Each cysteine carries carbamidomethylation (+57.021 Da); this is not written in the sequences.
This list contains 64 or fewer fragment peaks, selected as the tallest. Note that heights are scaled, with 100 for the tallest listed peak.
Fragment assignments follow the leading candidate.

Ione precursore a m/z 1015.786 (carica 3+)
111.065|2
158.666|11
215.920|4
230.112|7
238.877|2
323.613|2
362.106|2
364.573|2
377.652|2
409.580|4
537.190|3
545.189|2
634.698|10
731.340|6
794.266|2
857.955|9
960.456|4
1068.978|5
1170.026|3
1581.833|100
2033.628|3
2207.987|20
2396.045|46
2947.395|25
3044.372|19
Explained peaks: [(2396.045, "y23"), (2207.987, "y21"), (1068.978, "y20++"), (960.456, "y18++"), (537.190, "b5"), (1170.026, "y22++")]
Matches:
#1 NGSYDIGMACGVESM(+15.99)SLADRGNPGNITSR: tentative
Neutral mass: 3044.336 Da

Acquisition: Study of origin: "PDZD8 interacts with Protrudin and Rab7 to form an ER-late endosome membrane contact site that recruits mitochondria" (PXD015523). Taxonomy: Homo sapiens. Sample details: strain: HCT116; material: cells; treatment: DSP crosslinking; extract: immunoprecipitation, on-bead tryptic digest. Cleaved with trypsin. Spectrometer: Q Exactive Plus. Where isotope peaks gave a fragment's charge, it was converted to its singly charged m/z.